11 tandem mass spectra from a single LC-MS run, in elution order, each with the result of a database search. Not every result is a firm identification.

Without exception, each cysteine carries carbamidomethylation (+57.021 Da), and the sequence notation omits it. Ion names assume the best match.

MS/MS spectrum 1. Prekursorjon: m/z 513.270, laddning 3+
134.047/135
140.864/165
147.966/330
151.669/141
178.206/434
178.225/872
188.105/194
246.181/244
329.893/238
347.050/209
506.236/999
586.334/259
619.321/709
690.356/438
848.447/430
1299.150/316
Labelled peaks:
246.181 → y(2)
848.447 → y(7)
506.236 → b(4)
619.321 → b(5)
690.356 → b(6)
Putative IDs:
  RAYDIAGSTK(+114.04)DVK (prob. 85%)
  anything else (prob. 15%)
Molecular formula: C65H108N20O23
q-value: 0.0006

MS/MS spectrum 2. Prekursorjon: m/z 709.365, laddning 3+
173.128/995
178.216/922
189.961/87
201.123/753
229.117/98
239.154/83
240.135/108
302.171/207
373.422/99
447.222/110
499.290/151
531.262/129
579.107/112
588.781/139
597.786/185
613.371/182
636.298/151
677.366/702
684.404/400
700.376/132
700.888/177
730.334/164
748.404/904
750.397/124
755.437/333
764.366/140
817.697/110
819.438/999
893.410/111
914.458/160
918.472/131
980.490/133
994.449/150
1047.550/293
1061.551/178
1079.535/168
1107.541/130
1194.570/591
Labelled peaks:
677.366 → y(6)
748.404 → y(7)
819.438 → y(8)
1047.550 → y(10)
201.123 → b(2)
302.171 → b(3)
1079.535 → b(9)
1194.570 → b(10)
597.786 → b(10)^2
613.371 → y(6)-CH4SO
684.404 → y(7)-CH4SO
755.437 → y(8)-CH4SO
447.222 → b(4)-H2O
531.262 → b(9)-H2O^2
588.781 → b(10)-H2O^2
173.128 → a(2)
229.117 → internal DI
636.298 → internal TYK(+114.04)E
Putative IDs:
  SLTYK(+114.04)ESGVDIAAGNM(+15.99)LVK (prob. 90%)
Molecular formula: C91H152N24O32S
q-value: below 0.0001

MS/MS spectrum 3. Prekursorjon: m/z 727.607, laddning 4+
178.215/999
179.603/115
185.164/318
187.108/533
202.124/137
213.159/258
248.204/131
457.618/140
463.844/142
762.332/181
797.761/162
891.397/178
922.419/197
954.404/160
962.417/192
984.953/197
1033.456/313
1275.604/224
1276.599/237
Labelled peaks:
187.108 → y(3)^2
762.332 → y(6)
891.397 → y(7)
962.417 → y(8)
1033.456 → y(9)
1275.604 → y(10)
922.419 → b(8)
1276.599 → y(10) M+1
Putative IDs:
  DVYVDSKDPVSSLQVK(+114.04)AAETCQEPK (prob. 85%)
  anything else (prob. 15%)
Molecular formula: C123H199N33O46S
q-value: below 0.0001

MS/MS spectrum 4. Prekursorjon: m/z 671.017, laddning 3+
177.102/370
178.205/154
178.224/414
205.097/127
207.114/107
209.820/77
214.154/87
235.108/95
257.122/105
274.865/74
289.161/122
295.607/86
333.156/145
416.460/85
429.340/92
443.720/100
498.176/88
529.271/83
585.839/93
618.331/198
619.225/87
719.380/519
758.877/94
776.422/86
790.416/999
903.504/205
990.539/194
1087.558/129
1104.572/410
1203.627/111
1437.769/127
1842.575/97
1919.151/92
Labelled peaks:
289.161 → y(3)
618.331 → y(5)
719.380 → y(6)
790.416 → y(7)
903.504 → y(8)
990.539 → y(9)
1104.572 → y(10)
205.097 → b(2)
333.156 → b(3)
1087.558 → y(10)-NH3
177.102 → a(2)
207.114 → internal SF-CO
235.108 → internal SF
257.122 → internal QQ
Putative IDs:
  GFQQISFVNSIATSK(+114.04)GGR (prob. 99%)
Molecular formula: C87H139N27O28
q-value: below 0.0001

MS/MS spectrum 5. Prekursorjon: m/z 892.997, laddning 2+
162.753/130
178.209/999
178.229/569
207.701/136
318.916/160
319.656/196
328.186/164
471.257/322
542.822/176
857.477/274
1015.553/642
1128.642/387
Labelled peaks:
1015.553 → y(9)
1128.642 → y(10)
857.477 → b(7)
328.186 → internal VLD
471.257 → internal LDK(+114.04)
Putative IDs:
  SVLDK(+114.04)LSANQQNILK (prob. 60%)
  anything else (prob. 40%)

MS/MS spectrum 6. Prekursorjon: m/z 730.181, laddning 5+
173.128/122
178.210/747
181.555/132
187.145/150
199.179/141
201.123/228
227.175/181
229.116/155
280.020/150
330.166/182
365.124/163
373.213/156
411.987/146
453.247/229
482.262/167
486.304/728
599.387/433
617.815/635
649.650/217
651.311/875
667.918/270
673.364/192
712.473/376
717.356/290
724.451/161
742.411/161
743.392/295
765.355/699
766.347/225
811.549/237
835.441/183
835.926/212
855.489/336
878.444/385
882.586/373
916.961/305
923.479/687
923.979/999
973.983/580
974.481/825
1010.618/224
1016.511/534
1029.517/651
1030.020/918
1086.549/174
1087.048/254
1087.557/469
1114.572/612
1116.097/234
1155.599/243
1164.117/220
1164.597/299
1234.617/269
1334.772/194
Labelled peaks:
651.311 → y(5)
765.355 → y(6)
878.444 → y(7)
1016.511 → y(18)^2
373.213 → b(4)
923.479 → b(15)^2
1029.517 → b(17)^2
1114.572 → b(19)^2
743.392 → b(19)^3
1164.117 → b(20)^2
974.481 → y(8)-NH3
1155.599 → b(20)-NH3^2
330.166 → internal SLE
482.262 → internal PDLGV
923.979 → b(15)^2 M+1
1030.020 → b(17)^2 M+1
Putative IDs:
  ATSLEK(+114.04)QHKHDLLTEPDLGVTIDLINPDTYR (prob. 45%)
  ATSLEKQHK(+114.04)HDLLTEPDLGVTIDLINPDTYR (prob. 45%)
These differ only in where the modification sits.

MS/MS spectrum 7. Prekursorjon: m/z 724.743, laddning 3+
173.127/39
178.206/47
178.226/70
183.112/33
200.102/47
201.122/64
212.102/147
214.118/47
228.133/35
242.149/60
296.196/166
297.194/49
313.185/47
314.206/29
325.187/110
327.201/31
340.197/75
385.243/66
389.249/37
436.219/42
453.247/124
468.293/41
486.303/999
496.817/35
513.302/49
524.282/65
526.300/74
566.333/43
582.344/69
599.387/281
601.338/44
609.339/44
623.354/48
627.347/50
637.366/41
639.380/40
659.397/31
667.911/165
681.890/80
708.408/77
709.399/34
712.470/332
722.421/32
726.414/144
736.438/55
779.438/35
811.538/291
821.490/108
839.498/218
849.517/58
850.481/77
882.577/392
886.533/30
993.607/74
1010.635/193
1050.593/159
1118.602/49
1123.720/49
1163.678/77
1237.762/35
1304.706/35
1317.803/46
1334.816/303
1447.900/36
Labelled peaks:
601.338 → y(5)
524.282 → y(9)^2
1118.602 → y(10)
609.339 → y(11)^2
1304.706 → y(12)
242.149 → b(3)
850.481 → b(16)^2
Putative IDs:
  AAVIGLTK(+114.04)SVAADFIQQGIR (prob. 90%)
Molecular formula: C96H162N28O29
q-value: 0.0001

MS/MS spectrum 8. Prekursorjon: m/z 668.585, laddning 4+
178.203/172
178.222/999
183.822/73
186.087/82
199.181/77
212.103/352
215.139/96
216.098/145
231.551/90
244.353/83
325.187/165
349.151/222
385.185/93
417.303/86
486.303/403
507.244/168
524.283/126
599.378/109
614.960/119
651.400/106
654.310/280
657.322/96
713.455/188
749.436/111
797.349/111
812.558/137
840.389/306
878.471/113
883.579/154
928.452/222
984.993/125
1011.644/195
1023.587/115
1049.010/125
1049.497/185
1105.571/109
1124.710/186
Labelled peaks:
507.244 → y(5)
654.310 → y(6)
840.389 → y(7)
1049.010 → y(17)^2
349.151 → b(3)
Putative IDs:
  YGQLIEINSHSLFSK(+114.04)WFSESGK (prob. 60%)
  anything else (prob. 40%)

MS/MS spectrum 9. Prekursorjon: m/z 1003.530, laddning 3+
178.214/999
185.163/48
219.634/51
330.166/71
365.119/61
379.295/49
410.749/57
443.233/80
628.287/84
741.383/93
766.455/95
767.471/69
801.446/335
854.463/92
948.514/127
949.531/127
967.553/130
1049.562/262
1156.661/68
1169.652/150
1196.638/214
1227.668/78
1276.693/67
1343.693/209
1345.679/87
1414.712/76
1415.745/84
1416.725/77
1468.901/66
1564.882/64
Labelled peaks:
801.446 → y(8)
948.514 → y(9)
1049.562 → y(10)
1196.638 → y(11)
1343.693 → y(12)
1414.712 → y(13)
854.463 → b(7)
967.553 → b(8)
741.383 → b(14)^2
1345.679 → b(25)^2
949.531 → b(8)-H2O
Putative IDs:
  IAQK(+114.04)ALDLPSSGEGLAFFTFPNIASATK (prob. 90%)
Molecular formula: C137H214N34O42
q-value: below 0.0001

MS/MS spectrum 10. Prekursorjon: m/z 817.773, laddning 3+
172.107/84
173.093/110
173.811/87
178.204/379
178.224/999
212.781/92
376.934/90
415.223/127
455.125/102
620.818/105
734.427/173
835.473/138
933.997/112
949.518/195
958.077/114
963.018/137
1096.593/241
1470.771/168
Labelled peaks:
734.427 → y(5)
835.473 → y(6)
949.518 → y(7)
1096.593 → y(8)
1470.771 → y(12)
933.997 → y(15)^2
173.093 → b(2)
415.223 → b(4)
Putative IDs:
  TAIELGPLWSSSLFNTGFLK(+114.04)R (prob. 90%)
Molecular formula: C113H175N29O32
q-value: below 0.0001

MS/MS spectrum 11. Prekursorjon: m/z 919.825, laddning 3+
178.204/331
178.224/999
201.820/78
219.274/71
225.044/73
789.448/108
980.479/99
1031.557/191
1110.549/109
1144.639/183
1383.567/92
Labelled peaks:
789.448 → y(6)
1031.557 → y(8)
1144.639 → y(9)
1110.549 → b(10)
Putative IDs:
  PGLLLCEPTELYNILNQATK(+114.04)LSR (prob. 60%)
  anything else (prob. 40%)

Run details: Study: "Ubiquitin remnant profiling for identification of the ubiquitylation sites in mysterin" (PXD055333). The specimen is from Homo sapiens. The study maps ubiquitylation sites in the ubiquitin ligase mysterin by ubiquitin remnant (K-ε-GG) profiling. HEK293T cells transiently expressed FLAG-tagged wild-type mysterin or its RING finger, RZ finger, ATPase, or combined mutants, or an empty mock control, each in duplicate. The sample: strain: HEK293T; material: cells; genotype: mysterin RING finger and ATPase mutant (H4014N/K2426A/K2775A) overexpression; extract: K-ε-GG ubiquitin remnant peptide enrichment. Proteins were proteolysed with trypsin. The mass spectrometer used was Orbitrap Fusion Lumos, with HCD as the fragmentation method.